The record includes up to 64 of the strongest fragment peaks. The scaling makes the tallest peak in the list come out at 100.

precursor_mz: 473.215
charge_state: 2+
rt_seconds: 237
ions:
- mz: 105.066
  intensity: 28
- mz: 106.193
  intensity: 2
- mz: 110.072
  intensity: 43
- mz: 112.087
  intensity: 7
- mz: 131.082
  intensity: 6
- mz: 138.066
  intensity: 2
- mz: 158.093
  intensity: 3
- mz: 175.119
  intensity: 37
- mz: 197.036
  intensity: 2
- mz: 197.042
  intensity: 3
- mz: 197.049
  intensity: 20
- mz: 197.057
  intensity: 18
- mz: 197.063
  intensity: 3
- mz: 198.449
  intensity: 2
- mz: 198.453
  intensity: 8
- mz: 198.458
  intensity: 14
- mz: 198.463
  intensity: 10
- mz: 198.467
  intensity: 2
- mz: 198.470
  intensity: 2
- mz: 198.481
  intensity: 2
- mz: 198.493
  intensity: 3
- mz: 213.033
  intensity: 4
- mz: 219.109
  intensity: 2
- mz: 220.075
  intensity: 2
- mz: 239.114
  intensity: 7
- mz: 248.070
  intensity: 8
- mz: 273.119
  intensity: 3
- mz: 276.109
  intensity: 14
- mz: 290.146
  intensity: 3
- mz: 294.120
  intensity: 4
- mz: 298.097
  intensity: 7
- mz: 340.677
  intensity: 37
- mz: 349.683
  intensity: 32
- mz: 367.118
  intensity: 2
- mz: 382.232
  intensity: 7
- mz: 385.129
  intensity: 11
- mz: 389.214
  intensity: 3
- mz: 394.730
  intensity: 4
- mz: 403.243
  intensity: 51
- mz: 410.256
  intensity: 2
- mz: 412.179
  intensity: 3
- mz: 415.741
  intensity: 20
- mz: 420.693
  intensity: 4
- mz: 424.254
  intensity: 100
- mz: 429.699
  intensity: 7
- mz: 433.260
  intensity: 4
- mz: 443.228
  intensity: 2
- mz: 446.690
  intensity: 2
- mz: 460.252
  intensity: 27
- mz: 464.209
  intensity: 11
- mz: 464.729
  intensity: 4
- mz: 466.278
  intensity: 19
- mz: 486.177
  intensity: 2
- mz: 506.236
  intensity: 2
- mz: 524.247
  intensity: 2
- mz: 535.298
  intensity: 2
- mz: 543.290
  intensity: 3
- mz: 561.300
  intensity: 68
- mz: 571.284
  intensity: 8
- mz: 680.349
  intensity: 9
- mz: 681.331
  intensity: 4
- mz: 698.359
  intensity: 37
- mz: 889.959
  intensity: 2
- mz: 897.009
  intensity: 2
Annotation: 175.119 -> y1 +R | 290.146 -> y2 +D | 389.214 -> y3 +V | 460.252 -> y4 +A | 561.300 -> y5 +T | 698.359 -> y6 +H | 349.683 -> y6^2 | 429.699 -> y7^2 +C(cam) | 248.070 -> b2 +SC(cam) | 385.129 -> b3 +H | 486.177 -> b4 +T | 158.093 -> y1-NH3 | 273.119 -> y2-NH3 | 443.228 -> y4-NH3 | 543.290 -> y5-H2O | 680.349 -> y6-H2O | 681.331 -> y6-NH3 | 340.677 -> y6-H2O^2 | 420.693 -> y7-H2O^2 | 367.118 -> b3-H2O | 220.075 -> a2 | 464.209 -> parent-H2O^2 | 239.114 -> internal HT | 298.097 -> internal C(cam)H | 110.072 -> immonium H | 112.087 -> immonium R-NH3
Proposed peptide: SC(cam)HTAVDR - 0.90
PTMs: carbamidomethylation on C2 | Formula: C36H60N14O14S | Matched intensity: 49% | Neutral mass: 944.415 Da

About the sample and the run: The sample originates from Homo sapiens. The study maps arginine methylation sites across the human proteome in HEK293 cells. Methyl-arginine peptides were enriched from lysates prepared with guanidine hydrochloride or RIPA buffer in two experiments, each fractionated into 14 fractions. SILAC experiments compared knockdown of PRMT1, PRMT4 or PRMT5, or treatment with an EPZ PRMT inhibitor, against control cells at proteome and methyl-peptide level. Recorded for this sample: strain: HEK293; material: cells; fraction: 06. Proteins were subjected to digestion with trypsin. Method used for fragmentation: HCD.